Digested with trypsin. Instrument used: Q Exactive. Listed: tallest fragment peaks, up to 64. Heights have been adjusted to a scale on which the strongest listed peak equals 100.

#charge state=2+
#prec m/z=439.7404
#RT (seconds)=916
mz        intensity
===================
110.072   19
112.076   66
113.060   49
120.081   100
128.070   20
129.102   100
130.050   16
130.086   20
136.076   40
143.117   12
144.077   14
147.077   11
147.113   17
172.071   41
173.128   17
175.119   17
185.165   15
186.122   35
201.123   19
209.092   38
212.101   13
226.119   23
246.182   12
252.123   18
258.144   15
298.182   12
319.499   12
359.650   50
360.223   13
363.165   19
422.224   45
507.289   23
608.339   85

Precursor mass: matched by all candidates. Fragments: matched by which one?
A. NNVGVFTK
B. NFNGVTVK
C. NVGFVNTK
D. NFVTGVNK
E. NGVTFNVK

Pick E, NGVTFNVK.

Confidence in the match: confident
Identified fragments: y1 (147.113), y2 (246.182), y3 (360.223), y4 (507.289), y5 (608.339), b2 (172.071), y1-H2O (129.102), y1-NH3 (130.086), a2 (144.077), GVT internal (258.144), TFN internal (363.165), F immonium (120.081)